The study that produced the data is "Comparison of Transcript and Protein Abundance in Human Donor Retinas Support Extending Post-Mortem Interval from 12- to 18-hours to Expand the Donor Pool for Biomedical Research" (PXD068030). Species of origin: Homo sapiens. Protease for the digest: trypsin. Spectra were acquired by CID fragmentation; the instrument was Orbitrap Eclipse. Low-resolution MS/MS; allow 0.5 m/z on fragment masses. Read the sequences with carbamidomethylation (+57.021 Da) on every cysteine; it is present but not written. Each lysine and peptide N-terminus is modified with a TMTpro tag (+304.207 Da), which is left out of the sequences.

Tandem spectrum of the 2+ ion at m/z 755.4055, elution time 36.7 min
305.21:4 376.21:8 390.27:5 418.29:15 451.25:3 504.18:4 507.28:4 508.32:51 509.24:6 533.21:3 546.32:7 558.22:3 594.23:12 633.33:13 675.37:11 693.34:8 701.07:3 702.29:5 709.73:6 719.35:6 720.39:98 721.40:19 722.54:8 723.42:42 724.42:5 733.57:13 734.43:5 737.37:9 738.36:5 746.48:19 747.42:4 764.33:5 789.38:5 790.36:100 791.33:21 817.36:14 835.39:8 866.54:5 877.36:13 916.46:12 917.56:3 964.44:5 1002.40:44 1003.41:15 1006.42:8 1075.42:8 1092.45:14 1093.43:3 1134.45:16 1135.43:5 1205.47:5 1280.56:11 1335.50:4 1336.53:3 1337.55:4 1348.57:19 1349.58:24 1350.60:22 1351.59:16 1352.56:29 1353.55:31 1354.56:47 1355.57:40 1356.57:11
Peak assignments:
376.21,b1
504.18,b2
507.28,y4
594.23,y5
633.33,b3
693.34,y6
764.33,y7
789.38,a5
817.36,b5
877.36,y8
916.46,b6
917.56,b6 iso1
1006.42,y9
1134.45,y10
1135.43,y10 iso1
1335.50,b10
1336.53,b10 iso1
Putative IDs:
* AQELAVSTCAR [probable]
Theoretical neutral mass: 1508.7942 Da
Precursor mass error: +1.5 ppm
Matched intensity: 14%
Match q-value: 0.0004
Protein: Regulator of G-protein signaling 9-binding protein (RGS9BP, Q6ZS82)
Position in protein: 47-57
Measured neutral mass: 1508.796 Da
Order not fixed by the main ion series: T8-A10